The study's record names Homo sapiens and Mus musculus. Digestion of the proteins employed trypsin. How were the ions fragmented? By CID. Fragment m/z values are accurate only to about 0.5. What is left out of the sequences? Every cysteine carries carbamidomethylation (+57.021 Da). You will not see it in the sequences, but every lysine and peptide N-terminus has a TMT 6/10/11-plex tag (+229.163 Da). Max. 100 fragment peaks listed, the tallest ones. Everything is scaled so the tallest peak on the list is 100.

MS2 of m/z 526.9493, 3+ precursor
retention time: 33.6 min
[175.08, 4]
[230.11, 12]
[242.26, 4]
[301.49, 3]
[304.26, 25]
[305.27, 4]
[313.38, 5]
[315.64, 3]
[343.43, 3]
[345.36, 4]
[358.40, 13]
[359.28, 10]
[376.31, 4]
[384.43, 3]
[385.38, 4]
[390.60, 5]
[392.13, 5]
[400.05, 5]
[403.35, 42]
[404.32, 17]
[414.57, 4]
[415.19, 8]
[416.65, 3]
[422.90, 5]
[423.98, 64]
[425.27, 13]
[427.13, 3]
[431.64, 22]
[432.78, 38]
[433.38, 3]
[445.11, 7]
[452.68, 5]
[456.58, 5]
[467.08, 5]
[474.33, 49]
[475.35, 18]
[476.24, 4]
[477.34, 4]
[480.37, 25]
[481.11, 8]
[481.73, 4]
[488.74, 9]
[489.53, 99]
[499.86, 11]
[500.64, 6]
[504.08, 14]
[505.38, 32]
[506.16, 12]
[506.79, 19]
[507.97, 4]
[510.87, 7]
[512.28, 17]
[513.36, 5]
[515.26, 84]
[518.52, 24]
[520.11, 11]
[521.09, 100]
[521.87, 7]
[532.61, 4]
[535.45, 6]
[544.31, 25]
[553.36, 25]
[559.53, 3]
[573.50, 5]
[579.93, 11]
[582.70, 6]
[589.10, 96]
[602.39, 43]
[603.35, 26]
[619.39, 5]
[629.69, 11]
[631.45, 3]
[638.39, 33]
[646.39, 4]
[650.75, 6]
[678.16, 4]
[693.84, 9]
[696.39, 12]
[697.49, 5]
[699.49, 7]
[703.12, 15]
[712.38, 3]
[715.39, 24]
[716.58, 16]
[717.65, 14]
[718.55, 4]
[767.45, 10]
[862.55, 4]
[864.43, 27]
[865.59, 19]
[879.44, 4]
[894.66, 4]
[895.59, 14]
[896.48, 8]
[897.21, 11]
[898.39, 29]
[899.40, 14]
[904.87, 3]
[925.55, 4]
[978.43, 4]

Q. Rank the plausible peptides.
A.
  ITDGTM[Oxidation]LQAVER [0.99]

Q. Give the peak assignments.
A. 175.08 -> y1 | 304.26 -> y2 | 343.43 -> b1 | 358.40 -> y6++ | 403.35 -> y3 | 423.98 -> b6-H2O++ | 431.64 -> y7++ | 432.78 -> b6++ | 474.33 -> y4 | 475.35 -> y4 isotope | 480.37 -> b7-H2O++ | 489.53 -> b7++ | 510.87 -> y9++ | 521.09 -> prec-H2O+++ | 544.31 -> b8-H2O++ | 553.36 -> b8++ | 579.93 -> b9-H2O++ | 589.10 -> b9++ | 602.39 -> y5 | 638.39 -> b10++ | 699.49 -> b5-H2O | 703.12 -> b11++ | 715.39 -> y6 | 862.55 -> y7 | 864.43 -> b6

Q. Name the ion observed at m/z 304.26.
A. m/z 304.26 is identified as y2, representing the last 2 residues (ER), charge 1+.

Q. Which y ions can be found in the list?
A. y1, y2, y3, y4, y5, y6, y7 and y9.

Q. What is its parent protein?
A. Coatomer subunit gamma-2 (Copg2, Q9QXK3, Mus musculus), residues 131 to 142.